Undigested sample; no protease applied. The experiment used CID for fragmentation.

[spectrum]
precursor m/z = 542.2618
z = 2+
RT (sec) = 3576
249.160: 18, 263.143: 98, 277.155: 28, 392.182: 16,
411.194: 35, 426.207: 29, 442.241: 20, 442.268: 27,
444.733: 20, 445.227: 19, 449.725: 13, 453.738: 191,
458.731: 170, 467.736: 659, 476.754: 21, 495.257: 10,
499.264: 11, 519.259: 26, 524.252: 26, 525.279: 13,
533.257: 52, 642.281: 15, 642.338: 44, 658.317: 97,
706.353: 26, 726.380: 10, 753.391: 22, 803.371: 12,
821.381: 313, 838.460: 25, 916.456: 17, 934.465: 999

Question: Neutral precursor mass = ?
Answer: 1082.509 Da, which is the difference m/z − 1.00728 multiplied by 2.

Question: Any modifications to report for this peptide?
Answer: Modifications to report: none.

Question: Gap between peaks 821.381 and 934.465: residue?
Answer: The separation is 113.084, consistent with leucine or isoleucine (L/I) at residue mass 113.084.

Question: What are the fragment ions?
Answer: 249.160 = internal-YL-CO, 263.143 = y2, 277.155 = internal-YL, 392.182 = internal-DYL, 411.194 = b7^2, 426.207 = y3, 442.241 = b4, 458.731 = b8-H2O^2, 467.736 = b8^2, 525.279 = b5-H2O, 533.257 = prec-H2O^2, 642.281 = y5, 658.317 = b6, 803.371 = b7-H2O, 821.381 = b7, 916.456 = b8-H2O, 934.465 = b8

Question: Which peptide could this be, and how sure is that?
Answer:
1) GRDLTDYLM - firm, 99%

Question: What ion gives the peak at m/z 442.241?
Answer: m/z 442.241 is due to b4, that is, the first 4 residues (GRDL), charge 1+.